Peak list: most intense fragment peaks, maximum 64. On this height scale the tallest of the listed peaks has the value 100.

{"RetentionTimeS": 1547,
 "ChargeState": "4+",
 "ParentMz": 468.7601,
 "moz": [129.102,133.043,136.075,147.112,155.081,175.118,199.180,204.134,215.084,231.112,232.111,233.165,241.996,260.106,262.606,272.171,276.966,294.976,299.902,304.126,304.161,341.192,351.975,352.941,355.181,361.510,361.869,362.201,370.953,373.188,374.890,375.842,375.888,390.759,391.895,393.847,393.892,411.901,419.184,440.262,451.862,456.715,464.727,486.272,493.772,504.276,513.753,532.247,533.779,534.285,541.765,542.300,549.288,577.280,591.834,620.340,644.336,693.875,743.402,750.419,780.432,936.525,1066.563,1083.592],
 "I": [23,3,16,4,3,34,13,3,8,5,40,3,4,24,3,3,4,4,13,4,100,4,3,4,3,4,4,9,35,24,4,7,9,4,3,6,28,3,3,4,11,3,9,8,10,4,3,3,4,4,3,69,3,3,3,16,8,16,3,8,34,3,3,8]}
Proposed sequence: C[+57.0215]VLIFGVPSRVPKDER, 99%
PTMs: carbamidomethylation on C1 | Theoretical neutral mass: 1871.0087 Da | Explained intensity: 56% | Measured neutral mass: 1871.011 Da | Order not shown by the fragments: C1-V2, S9-R10, P12-K13
Matched peaks:
- 175.12: y1
- 304.16: y2
- 419.18: y3
- 644.34: y5
- 743.40: y6
- 493.77: y8++
- 1083.59: y9
- 542.30: y9++
- 361.87: y9+++
- 591.83: y10++
- 620.34: y11++
- 693.88: y12++
- 750.42: y13++
- 260.11: b2
- 373.19: b3
- 486.27: b4
- 1066.56: y9-NH3
- 533.78: y9-NH3++
- 355.18: b3-H2O
- 133.04: a1
- 232.11: a2
- 341.19: internal-PSR
- 440.26: internal-VPSR
- 534.29: y9-NH3++ M+1

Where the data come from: This sample is of Homo sapiens origin. Sample details: material: lung tissue; clinical group: adjacent non-tumor lung; method: label-free LC-MS/MS, Q Exactive, basic reversed-phase fractionation; fraction: bRPLC fraction 11. Proteins were cut into peptides with trypsin. The fragments were produced by HCD.